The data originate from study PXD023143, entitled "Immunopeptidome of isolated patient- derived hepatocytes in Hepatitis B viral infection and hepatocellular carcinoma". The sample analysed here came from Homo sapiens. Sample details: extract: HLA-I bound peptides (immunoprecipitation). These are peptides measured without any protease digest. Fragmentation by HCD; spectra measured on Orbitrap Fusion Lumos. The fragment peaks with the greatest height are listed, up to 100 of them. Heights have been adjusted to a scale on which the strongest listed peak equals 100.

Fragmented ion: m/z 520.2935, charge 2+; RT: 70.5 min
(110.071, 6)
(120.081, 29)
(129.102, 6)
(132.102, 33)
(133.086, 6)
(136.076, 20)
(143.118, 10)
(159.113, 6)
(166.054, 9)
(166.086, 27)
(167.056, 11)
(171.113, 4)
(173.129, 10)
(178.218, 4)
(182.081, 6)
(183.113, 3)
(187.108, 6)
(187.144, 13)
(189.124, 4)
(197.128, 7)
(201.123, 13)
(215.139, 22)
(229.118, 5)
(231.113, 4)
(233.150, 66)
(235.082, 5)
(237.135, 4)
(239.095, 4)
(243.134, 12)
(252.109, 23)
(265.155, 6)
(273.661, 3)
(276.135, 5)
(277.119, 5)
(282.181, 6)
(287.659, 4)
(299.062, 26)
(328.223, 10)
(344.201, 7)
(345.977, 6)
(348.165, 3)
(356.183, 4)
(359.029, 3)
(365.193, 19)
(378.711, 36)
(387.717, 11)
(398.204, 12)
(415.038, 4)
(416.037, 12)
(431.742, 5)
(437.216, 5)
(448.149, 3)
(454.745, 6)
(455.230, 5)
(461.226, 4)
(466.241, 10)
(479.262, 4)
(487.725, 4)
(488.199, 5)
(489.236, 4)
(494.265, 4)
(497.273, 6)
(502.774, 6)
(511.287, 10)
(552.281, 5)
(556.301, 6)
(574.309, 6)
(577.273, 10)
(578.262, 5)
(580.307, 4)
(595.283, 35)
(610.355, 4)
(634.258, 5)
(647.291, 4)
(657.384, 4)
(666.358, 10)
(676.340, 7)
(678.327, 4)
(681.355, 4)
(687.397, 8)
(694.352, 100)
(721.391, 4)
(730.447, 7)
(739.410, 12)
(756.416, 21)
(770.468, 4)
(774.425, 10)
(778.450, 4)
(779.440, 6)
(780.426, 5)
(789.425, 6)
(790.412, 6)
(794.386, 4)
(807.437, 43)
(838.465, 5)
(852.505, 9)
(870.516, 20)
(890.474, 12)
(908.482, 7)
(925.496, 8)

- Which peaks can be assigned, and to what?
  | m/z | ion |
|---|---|
| 132.102 | y1 |
| 233.150 | y2 |
| 252.109 | b2 |
| 365.193 | b3 |
| 466.241 | b4 |
| 595.283 | b5 |
| 694.352 | b6 |
| 807.437 | b7 |
| 908.482 | b8 |
| 454.745 | b8²⁺ |
| 215.139 | y2-H2O |
| 328.223 | y3-H2O |
| 657.384 | y6-H2O |
| 770.468 | y7-H2O |
| 235.082 | b2-NH3 |
| 348.165 | b3-NH3 |
| 577.273 | b5-H2O |
| 578.262 | b5-NH3 |
| 676.340 | b6-H2O |
| 789.425 | b7-H2O |
| 790.412 | b7-NH3 |
| 890.474 | b8-H2O |
| 666.358 | a6 |
| 779.440 | a7 |
| 511.287 | precursor-H2O²⁺ |
| 201.123 | int. EV-CO |
| 229.118 | int. EV |
| 110.071 | immonium H |

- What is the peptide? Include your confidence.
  {"NHLTEVLTL": "99%"}
Likely interfering peptide: HVHSLLSVF (2+, m/z 519.79): y1 166.086, b2 237.135, y2 265.155, b4 461.226, b5 574.309, b6 687.397, b7 774.425